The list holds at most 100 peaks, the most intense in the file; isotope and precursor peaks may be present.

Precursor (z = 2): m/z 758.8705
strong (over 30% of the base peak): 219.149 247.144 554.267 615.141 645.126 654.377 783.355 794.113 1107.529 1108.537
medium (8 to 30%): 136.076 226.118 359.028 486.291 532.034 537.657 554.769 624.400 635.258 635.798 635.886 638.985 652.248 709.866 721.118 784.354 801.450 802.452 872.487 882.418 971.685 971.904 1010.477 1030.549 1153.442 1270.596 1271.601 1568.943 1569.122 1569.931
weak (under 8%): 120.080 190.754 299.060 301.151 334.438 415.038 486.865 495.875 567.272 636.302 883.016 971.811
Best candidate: VFYPQVSEEYQK (confident)
Mods: none
Molecular formula: C71H101N15O22
Calculated mass: 1515.7246 Da
Backbone bonds with an ion: 6 of 11
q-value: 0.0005
Species: Spironucleus salmonicida
Precursor neutral mass: 1515.726 Da
Order not shown by the fragments: V1-F2, S7-E8, E9-K12
Fragment annotation:
- 120.08: imm F
- 136.08: imm Y
- 219.15: a2
- 226.12: internal PQ
- 247.14: b2
- 554.27: y9(2+)
- 554.77: y9(2+) isotope
- 567.27: y4
- 635.80: y10(2+)
- 636.30: y10(2+) isotope
- 783.36: y6
- 784.35: y6 isotope
- 882.42: y7
- 1010.48: y8
- 1107.53: y9
- 1108.54: y9 isotope
- 1270.60: y10
- 1271.60: y10 isotope

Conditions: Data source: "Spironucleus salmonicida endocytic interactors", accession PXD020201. Sample species: Spironucleus salmonicida. Recorded for this sample: extract: native anti-HA co-immunoprecipitation eluate. Protease: trypsin. The peptides were measured on Orbitrap Fusion Lumos.